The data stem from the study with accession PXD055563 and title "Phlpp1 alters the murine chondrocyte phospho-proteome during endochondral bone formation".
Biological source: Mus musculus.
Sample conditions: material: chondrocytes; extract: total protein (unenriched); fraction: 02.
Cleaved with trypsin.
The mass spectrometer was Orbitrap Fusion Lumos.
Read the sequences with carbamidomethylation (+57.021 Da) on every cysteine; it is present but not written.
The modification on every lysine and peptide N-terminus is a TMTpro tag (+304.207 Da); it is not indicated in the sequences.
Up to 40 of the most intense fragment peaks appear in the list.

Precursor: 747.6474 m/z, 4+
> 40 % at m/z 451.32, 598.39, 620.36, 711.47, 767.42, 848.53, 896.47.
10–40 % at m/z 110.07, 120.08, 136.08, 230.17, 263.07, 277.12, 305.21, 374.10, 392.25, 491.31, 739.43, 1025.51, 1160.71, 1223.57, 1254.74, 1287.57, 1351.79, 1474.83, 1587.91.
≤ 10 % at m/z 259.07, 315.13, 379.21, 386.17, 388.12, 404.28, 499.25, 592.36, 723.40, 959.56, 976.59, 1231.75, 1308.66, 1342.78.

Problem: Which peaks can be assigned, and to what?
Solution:
451.32,y1 +K
598.39,y2 +F
711.47,y3 +L
848.53,y4 +H
976.59,y5 +Q
1160.71,y7 +AL
1231.75,y8 +A
1474.83,y10 +DQ
1587.91,y11 +L
392.25,b1 +S
491.31,b2 +V
620.36,b3 +E
767.42,b4 +F
896.47,b5 +E
1025.51,b6 +E
1287.57,b8 +M(ox)D
959.56,y5-17
1342.78,y9-17
1223.57,b8-64
592.36,a3
739.43,a4
263.07,internal-M(ox)D
277.12,internal-EF
315.13,internal-DQA
379.21,internal-LQH
386.17,internal-DQAA
110.07,immonium H
120.08,immonium F
305.21,cleaved tag

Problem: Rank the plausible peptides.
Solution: SVEFEEM(ox)DILDQAALQHLFK
Chance of being right: 99%

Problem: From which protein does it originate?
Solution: UDP-glucose 4-epimerase (Gale, Q8R059), residues 58 to 77.

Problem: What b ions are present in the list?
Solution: b1, b2, b3, b4, b5, b6 and b8.

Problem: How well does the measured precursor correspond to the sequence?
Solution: m/z calculated: 747.6475. Resulting error: -0.1 ppm.